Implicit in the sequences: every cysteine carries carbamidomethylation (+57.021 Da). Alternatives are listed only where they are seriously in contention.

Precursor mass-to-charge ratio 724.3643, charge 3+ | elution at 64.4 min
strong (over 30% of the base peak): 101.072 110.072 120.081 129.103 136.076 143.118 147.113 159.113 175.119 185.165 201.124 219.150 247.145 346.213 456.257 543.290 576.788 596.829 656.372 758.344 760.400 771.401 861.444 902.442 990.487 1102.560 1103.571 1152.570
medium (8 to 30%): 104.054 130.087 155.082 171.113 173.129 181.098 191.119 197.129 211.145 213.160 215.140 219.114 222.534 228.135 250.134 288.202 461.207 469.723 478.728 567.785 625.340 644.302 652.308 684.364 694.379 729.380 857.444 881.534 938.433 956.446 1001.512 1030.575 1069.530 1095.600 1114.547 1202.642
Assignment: RGSDIDNPTLTVMDISPPSR, probability 99%
Theoretical neutral mass: 2170.0688 Da
Precursor mass error: +1.0 ppm
Explained intensity: 32%
Bond coverage: 11 of 19
Protein: Mitogen-activated protein kinase kinase kinase 2 (MAP3K2, Q9Y2U5)
Location: 329-348
Measured neutral mass: 2170.071 Da
Peak labels: immonium M 104.054 | y_1 175.119 | y_4 456.257 | b_9-H2O 2+ 469.723 | b_9 2+ 478.728 | y_5 543.290 | b_11-H2O 2+ 576.788 | b_6 644.302 | y_6 656.372 | b_7 758.344 | y_7 771.401 | y_8 902.442 | b_9-H2O 938.433 | b_9 956.446 | y_9 1001.512 | b_10 1069.530 | y_10 1102.560 | b_11-H2O 1152.570

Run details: Organism: Homo sapiens. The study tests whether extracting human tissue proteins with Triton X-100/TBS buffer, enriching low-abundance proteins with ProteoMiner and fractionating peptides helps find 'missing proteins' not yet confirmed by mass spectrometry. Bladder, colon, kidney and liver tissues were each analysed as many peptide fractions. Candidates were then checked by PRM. Sample conditions: material: kidney tissue; method: LC-MS/MS, Q Exactive HF. Proteolytic enzyme: trypsin. Fragmentation was done with HCD.